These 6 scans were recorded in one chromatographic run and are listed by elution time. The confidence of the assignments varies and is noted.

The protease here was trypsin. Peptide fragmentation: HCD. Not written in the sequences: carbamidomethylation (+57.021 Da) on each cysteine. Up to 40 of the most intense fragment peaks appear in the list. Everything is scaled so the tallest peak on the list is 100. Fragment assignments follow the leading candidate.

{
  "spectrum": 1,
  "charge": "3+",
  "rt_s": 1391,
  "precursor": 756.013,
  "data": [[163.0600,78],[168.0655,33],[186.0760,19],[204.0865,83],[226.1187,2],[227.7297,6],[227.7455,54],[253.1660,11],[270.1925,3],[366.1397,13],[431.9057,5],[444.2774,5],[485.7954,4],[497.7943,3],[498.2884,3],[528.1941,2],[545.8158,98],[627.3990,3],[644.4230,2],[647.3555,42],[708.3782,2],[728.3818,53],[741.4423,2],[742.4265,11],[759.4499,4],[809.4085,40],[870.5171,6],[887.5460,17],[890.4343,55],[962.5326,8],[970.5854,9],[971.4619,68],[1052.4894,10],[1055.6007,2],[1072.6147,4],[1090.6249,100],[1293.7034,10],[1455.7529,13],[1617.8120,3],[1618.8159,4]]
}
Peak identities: b2 +LR 270.1925; b5 +PLF 627.3990; b6 +N 741.4423; b2-NH3 253.1660; HexNAc-2H2O 168.0655; HexNAc-H2O 186.0760; HexNAc 204.0865; HexHexNAc 366.1397; Y2 3+ 431.9057; Y0 2+ 444.2774; Hex2HexNAc 528.1941; Y1 2+ 545.8158; Y2 2+ 647.3555; Y3 2+ 728.3818; Y4 2+ 809.4085; Y0 887.5460; Y5 2+ 890.4343; Y1 1090.6249; Y2 1293.7034; Y3 1455.7529; Y4 1617.8120; Y4 M+1 1618.8159
Candidates, best first:
#1 LRPLFN(+1378.48)K (90%)
Modifications: an N-glycan of composition HexNAc2Hex6 on N6

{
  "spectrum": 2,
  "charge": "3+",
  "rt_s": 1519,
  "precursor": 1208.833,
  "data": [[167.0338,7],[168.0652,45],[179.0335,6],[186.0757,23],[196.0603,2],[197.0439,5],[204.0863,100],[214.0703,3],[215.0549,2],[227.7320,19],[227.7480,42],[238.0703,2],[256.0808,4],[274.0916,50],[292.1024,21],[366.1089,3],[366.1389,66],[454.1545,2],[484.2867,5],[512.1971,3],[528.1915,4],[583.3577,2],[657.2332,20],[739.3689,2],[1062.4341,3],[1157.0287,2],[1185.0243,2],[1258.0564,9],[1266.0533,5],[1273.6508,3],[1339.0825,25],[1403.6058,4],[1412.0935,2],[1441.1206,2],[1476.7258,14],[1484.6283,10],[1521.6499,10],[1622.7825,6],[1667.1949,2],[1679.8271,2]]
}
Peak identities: y4 484.2867; y5 +V 583.3577; HexNAc-2H2O 168.0652; HexNAc-H2O 186.0757; HexNAc 204.0863; NeuAc-H2O 274.0916; NeuAc 292.1024; HexHexNAc 366.1389; HexHexNAcFuc 512.1971; Hex2HexNAc 528.1915; HexHexNAcNeuAc 657.2332; Y0 1273.6508; Y1 1476.7258; Y1+Fuc 1622.7825; Y2 1679.8271
Candidates, best first:
#1 FN(+2350.83)DTNVVHTVK (90%)
Modifications: an N-glycan of composition HexNAc4Hex5Fuc1NeuAc2 on N2

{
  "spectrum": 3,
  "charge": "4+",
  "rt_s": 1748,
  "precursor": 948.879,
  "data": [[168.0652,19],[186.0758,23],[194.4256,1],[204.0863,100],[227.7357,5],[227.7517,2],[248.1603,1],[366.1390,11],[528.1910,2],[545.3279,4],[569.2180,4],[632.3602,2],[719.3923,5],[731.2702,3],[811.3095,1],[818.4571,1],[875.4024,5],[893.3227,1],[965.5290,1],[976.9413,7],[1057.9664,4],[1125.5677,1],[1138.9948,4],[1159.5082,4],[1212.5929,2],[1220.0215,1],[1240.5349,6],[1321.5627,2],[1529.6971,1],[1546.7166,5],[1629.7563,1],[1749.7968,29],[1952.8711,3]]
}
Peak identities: y2 +TK 248.1603; y5 +PSI 545.3279; y6 +S 632.3602; y7 +S 719.3923; y8 +V 818.4571; y9 +F 965.5290; y10 +C 1125.5677; y11 +S 1212.5929; b7-NH3 811.3095; HexNAc-2H2O 168.0652; HexNAc-H2O 186.0758; HexNAc 204.0863; HexHexNAc 366.1390; Hex2HexNAc 528.1910; Y1 2+ 875.4024; Y2 2+ 976.9413; Y3 2+ 1057.9664; Y4 2+ 1138.9948; Y5 2+ 1220.0215; Y0 1546.7166; Y1 1749.7968; Y2 1952.8711
Candidates, best first:
#1 GNYSCFVSSPSITK carrying about 2246 Da of N-glycan of unsettled composition (90%)

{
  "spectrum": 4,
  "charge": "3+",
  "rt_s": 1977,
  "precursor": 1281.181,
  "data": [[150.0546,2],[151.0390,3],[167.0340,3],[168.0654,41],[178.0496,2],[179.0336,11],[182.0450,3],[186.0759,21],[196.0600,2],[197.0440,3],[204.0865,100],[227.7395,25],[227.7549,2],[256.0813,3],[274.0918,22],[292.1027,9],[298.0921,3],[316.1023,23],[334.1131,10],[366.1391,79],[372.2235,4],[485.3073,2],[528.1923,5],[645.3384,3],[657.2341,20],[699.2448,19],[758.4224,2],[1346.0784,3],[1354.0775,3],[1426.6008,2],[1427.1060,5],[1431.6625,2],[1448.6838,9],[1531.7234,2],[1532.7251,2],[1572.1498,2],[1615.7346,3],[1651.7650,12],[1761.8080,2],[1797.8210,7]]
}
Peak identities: y4 372.2235; y5 +I 485.3073; y6 +C 645.3384; y7 +L 758.4224; HexNAc-2H2O 168.0654; HexNAc-H2O 186.0759; HexNAc 204.0865; NeuAc-H2O 274.0918; NeuAc 292.1027; HexHexNAc 366.1391; Hex2HexNAc 528.1923; HexHexNAcNeuAc 657.2341; Y0 1448.6838; Y1 1651.7650; Y1+Fuc 1797.8210
Candidates, best first:
#1 N(+2391.86)STLCDLCIGPAK picked at isotope +1 (90%)
Modifications: an N-glycan of composition HexNAc5Hex4Fuc1NeuAc2 on N1

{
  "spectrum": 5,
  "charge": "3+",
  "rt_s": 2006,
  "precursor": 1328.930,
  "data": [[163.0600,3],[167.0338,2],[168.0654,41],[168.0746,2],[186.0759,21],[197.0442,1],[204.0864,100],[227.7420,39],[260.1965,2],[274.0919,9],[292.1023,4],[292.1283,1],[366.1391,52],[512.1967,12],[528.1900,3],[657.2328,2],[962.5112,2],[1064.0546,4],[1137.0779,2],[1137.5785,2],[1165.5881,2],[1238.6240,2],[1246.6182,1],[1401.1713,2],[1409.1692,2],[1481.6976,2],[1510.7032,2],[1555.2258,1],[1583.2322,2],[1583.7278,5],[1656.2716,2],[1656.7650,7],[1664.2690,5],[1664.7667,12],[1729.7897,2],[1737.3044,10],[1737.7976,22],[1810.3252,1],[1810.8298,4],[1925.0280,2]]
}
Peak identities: nothing assigned
Candidates, best first: no confident match

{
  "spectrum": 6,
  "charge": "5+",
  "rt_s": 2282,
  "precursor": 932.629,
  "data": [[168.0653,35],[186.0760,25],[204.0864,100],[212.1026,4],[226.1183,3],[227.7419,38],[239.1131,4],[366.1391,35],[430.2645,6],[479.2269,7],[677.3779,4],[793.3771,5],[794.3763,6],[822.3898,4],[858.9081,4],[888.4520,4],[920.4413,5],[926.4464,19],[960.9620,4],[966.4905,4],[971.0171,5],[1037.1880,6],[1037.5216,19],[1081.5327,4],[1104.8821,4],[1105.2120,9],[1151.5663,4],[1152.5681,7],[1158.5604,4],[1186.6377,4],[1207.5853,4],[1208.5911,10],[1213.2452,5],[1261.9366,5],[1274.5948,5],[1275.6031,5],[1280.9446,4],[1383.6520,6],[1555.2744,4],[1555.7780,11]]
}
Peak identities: nothing assigned
Candidates, best first: unassigned